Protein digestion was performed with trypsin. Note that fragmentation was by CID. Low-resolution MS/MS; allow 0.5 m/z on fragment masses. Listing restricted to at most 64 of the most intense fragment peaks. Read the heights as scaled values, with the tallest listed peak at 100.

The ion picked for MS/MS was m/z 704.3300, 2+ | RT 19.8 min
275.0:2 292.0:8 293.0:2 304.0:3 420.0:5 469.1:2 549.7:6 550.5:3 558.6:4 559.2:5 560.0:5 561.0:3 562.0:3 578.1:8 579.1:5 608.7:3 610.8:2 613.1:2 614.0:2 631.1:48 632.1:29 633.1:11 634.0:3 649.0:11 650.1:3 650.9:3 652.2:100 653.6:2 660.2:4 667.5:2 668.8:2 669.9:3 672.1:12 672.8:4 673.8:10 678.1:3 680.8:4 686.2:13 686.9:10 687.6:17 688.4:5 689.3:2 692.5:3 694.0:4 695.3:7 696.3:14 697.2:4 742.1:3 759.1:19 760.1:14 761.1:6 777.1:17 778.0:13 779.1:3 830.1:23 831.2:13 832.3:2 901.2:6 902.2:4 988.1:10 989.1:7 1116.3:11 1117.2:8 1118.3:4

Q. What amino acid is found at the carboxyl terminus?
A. R = arginine.

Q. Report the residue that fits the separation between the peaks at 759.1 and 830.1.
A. The gap amounts to 71.0; the matching residue is alanine (A) at residue mass 71.0.

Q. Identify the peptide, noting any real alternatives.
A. YQQSAAQPTEER
Match confidence: secure

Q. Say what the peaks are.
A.
  275.0 b2-NH3
  292.0 b2
  304.0 y2
  420.0 b3
  558.6 y10²⁺
  578.1 b5
  613.1 y5-H2O
  614.0 y5-NH3
  631.1 y5
  649.0 b6
  650.1 b6 M+1
  742.1 y6-NH3
  759.1 y6
  777.1 b7
  830.1 y7
  831.2 y7 M+1
  901.2 y8
  902.2 y8 M+1
  988.1 y9
  989.1 y9 M+1
  1116.3 y10
  1117.2 y10 M+1